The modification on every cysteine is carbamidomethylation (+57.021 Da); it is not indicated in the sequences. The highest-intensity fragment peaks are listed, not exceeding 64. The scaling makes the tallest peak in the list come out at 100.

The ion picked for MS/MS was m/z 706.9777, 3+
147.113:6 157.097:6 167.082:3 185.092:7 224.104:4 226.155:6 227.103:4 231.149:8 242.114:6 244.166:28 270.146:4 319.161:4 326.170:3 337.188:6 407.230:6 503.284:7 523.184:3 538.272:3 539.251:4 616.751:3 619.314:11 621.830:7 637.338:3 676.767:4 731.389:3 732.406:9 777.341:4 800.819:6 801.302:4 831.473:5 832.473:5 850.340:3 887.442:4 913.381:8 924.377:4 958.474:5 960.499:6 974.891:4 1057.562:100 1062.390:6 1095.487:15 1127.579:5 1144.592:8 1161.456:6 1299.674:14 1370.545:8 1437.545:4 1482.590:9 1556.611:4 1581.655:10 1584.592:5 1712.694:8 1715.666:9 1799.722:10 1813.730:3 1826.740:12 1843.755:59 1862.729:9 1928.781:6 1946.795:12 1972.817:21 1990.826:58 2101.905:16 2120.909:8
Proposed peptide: KFGSVTECDVASYVMYPK and a calcium ion in place of two protons (+37.947 Da), position not fixed by the fragments, 0.90
Protein: Pyruvate carboxylase (SMACR_05967, A0A8S8ZUM7); Taxon: Sordaria macrospora; Neutral mass: 2117.911 Da
Fragment ions:
147.113 6 y1
157.097 6 ?
167.082 3 ?
185.092 7 ?
224.104 4 ?
226.155 6 y2-H2O
227.103 4 ?
231.149 8 ?
242.114 6 ?
244.166 28 y2
270.146 4 ?
319.161 4 ?
326.170 3 ?
337.188 6 ?
407.230 6 y3
503.284 7 ?
523.184 3 b9-NH3++
538.272 3 y4
539.251 4 ?
616.751 3 b11++
619.314 11 ?
621.830 7 ?
637.338 3 y5
676.767 4 y11-H2O++
731.389 3 ?
732.406 9 ?
777.341 4 ?
800.819 6 y13++
801.302 4 ?
831.473 5 ?
832.473 5 ?
850.340 3 ?
887.442 4 y7
913.381 8 y16-H2O++
924.377 4 ?
958.474 5 y8
960.499 6 ?
974.891 4 ?
1057.562 100 ?
1062.390 6 b9
1095.487 15 ?
1127.579 5 ?
1144.592 8 ?
1161.456 6 b10
1299.674 14 ?
1370.545 8 y11
1437.545 4 ?
1482.590 9 b13
1556.611 4 ?
1581.655 10 b14
1584.592 5 ?
1712.694 8 b15
1715.666 9 ?
1799.722 10 ?
1813.730 3 ?
1826.740 12 y16-NH3
1843.755 59 y16
1862.729 9 ?
1928.781 6 ?
1946.795 12 ?
1972.817 21 b17
1990.826 58 y17
2101.905 16 ?
2120.909 8 ?

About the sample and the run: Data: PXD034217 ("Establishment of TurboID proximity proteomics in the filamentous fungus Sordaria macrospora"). Sample species: Sordaria macrospora. Sample conditions: material: mycelium; medium: Sordaria Westergaard's medium with 50 nM biotin and 40 mg/L arginine; time: 4 days growth; treatment: biotin boost 10 µM, 30 min; extract: biotin affinity purification (Strep-Tactin). Proteins were proteolysed with trypsin. Mass spectrometer used: Q Exactive HF. Fragments with a clear isotope pattern were recalculated as singly charged ions.